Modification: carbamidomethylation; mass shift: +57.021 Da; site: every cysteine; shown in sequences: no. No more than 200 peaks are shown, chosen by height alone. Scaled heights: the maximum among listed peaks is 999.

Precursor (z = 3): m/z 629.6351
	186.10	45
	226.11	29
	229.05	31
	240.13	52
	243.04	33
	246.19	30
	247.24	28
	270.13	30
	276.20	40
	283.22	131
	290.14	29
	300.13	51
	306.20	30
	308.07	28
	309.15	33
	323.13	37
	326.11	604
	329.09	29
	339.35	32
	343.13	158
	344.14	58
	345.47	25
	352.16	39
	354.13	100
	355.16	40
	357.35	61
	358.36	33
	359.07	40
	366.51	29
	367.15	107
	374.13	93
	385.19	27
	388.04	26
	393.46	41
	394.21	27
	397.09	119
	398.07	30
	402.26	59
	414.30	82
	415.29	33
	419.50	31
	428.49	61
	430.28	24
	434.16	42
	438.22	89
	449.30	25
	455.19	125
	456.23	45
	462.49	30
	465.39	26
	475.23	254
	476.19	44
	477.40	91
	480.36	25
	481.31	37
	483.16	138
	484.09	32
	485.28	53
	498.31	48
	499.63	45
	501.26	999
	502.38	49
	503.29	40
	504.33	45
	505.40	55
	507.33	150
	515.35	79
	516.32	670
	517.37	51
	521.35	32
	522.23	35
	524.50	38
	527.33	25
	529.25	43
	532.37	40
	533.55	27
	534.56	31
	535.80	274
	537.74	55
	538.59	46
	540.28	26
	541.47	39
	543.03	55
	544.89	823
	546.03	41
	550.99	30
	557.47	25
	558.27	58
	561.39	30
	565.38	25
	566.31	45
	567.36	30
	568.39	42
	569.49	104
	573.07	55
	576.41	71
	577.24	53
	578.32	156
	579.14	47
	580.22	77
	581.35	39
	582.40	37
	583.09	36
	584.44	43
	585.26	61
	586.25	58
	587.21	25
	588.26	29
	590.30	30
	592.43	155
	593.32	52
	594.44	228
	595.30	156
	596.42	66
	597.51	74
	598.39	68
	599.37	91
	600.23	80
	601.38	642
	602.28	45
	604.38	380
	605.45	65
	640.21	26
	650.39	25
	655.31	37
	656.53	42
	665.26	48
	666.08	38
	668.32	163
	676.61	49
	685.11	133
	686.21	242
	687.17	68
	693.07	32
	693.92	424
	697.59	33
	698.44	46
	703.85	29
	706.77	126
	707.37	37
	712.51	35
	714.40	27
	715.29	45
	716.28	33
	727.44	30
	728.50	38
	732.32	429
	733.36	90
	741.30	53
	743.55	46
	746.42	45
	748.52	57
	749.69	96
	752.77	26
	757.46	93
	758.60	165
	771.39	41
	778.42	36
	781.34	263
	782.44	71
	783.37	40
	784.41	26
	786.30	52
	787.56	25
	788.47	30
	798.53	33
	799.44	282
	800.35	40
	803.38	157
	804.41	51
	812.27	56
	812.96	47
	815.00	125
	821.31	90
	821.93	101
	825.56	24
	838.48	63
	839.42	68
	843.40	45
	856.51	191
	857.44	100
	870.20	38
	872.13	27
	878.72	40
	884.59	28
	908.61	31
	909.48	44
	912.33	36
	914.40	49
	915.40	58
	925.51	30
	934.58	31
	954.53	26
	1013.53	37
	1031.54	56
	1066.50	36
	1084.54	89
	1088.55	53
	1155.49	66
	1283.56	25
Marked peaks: 246.19 (y2 +AR), 374.13 (y3 +Q), 475.23 (y4 +T), 604.38 (y5 +E), 732.32 (y6 +Q), 803.38 (y7 +A), 1031.54 (y9 +PM), 516.32 (y9^2), 1088.55 (y10 +G), 544.89 (y10^2), 601.38 (y11^2 +L), 693.92 (y13^2 +GQ), 758.60 (y14^2 +E), 815.00 (y15^2 +L), 501.26 (b4), 558.27 (b5 +G), 686.21 (b6 +Q), 799.44 (b7 +L), 856.51 (b8 +G), 477.40 (b9^2 +P), 1084.54 (b10 +M), 1155.49 (b11 +A), 578.32 (b11^2), 1283.56 (b12 +Q), 706.77 (b13^2 +E), 757.46 (b14^2 +T), 821.31 (b15^2 +Q), 507.33 (y9-H2O^2), 535.80 (y10-H2O^2), 592.43 (y11-H2O^2), 354.13 (b3-H2O), 483.16 (b4-H2O), 668.32 (b6-H2O), 781.34 (b7-H2O), 569.49 (b11-H2O^2), 476.19 (y4 isotope), 484.09 (b4-H2O isotope), 502.38 (b4 isotope), 605.45 (y5 isotope), 687.17 (b6 isotope), 733.36 (y6 isotope), 800.35 (b7 isotope), 804.41 (y7 isotope), 857.44 (b8 isotope)
Ranking: {"EELEGQLGPMAQETQAR": 0.99}
Theoretical neutral mass: 1885.8840 Da; Matched intensity: 52%; Cleavages seen: 14 of 16; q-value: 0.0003; Observed mass: 1885.883 Da; Order not fixed by the main ion series: A16-R17

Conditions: The peptides come from proteins digested with trypsin. Fragmentation by CID; spectra measured on LTQ Orbitrap Velos. MS2 resolution: low (0.5 m/z tolerance).